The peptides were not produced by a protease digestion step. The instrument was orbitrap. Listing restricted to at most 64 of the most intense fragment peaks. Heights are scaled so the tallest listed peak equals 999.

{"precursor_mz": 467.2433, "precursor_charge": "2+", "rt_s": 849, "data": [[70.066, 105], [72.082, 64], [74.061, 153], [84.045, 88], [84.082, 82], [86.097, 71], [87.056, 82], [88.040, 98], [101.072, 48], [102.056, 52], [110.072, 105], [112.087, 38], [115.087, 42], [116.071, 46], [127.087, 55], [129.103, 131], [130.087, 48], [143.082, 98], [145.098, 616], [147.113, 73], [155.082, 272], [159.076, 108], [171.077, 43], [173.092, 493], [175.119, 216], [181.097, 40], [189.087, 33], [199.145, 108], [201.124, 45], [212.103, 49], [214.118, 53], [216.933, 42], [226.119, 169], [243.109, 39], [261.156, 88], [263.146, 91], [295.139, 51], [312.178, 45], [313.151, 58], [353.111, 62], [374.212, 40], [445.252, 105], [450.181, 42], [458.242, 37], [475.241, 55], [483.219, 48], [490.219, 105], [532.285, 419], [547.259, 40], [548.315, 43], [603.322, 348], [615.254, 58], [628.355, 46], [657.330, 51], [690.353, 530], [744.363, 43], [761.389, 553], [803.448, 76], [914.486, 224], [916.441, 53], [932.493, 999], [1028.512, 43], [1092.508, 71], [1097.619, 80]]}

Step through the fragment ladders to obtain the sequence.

Taking the precursor at m/z 467.2433 with its charge of 2+, we get a neutral mass of 932.472 Da.

y series | from C-terminus | start H2O + H+ (19.018):
y1 175.119: +156.101 = R
y3 374.212: +199.093 = possibly A + Q (order not shown)
y4 445.252: +71.040 = A
y5 532.285: +87.033 = S
y6 603.322: +71.037 = A
y7 690.353: +87.031 = S
y8 761.389: +71.036 = A
Spacing between the final y ion and MH+: 172.09 = possibly A + T (order not shown)

Combined: (172.09 Da)ASASA(199.093 Da)R. These steps give only the mass of each gap.

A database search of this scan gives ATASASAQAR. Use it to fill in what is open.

AT weighs 172.085, for the gap of 172.09.
QA weighs 199.096, for the gap of 199.093.
Total: 932.468 Da calculated, 932.472 Da from the precursor.

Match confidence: 99%
Assignments: a2 at 145.098, y8 at 761.389, y7 at 690.353, b2 at 173.092, y5 at 532.285, y6 at 603.322, b2-H2O at 155.082, y1 at 175.119, b3-H2O at 226.119, imm. T at 74.061, int AS at 159.076, y4 at 445.252, imm. Q-NH3 at 84.045, b4-H2O at 313.151, imm. Q at 101.072, y8-NH3 at 744.363, y3 at 374.212, imm. R-NH3 at 112.087